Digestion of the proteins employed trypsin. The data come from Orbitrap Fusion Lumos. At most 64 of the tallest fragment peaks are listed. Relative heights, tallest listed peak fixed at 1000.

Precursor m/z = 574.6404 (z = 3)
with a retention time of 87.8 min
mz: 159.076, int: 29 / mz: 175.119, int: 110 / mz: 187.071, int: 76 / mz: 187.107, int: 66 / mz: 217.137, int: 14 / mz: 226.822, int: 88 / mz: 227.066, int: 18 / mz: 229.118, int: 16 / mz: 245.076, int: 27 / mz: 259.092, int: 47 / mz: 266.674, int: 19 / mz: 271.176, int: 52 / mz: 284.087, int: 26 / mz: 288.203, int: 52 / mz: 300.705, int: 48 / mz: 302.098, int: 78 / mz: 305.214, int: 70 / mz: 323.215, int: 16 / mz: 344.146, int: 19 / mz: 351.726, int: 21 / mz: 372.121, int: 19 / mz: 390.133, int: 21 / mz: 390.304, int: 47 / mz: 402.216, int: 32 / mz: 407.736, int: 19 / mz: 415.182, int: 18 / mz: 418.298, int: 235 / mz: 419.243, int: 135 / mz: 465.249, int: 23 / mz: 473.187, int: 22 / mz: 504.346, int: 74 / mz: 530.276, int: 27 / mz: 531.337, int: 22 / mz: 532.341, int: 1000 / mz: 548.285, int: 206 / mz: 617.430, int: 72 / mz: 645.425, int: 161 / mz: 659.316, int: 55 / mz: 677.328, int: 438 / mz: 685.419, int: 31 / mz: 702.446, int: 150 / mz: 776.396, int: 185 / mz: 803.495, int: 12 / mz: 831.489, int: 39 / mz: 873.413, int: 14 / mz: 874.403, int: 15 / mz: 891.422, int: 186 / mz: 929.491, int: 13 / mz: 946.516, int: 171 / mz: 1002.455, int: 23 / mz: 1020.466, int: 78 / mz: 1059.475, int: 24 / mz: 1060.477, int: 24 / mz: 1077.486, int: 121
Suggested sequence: (+304.21)-LNIGEDVEEMLR - 0.99
Modifications: a TMTpro tag on the N-terminus
Theoretical neutral mass: 1720.8990 Da
Precursor error: +0.2 ppm
Backbone bonds with an ion: 11 of 11
Precursor neutral mass: 1720.899 Da
Order taken from the database: none
Peaks accounted for:
mz,ion
159.076,internal GE-CO
175.119,y1
187.071,internal GE
227.066,internal ED-H2O
229.118,internal VE
245.076,internal ED
259.092,internal EE
271.176,y2-NH3
284.087,internal GED-H2O
288.203,y2
302.098,internal GED
305.214,cleaved tag
344.146,internal EDV
372.121,internal EEM-H2O
390.133,internal EEM
390.304,a1
402.216,y3-NH3
415.182,internal IGED
418.298,b1
419.243,y3
473.187,internal EDVE
504.346,a2
530.276,y4-H2O
532.341,b2
548.285,y4
617.430,a3
645.425,b3
659.316,y5-H2O
677.328,y5
685.419,b4-NH3
702.446,b4
776.396,y6
803.495,a5
831.489,b5
873.413,y7-H2O
874.403,y7-NH3
891.422,y7
929.491,b6-NH3
946.516,b6
1002.455,y8-H2O
1020.466,y8
1059.475,y9-H2O
1060.477,y9-H2O iso1
1077.486,y9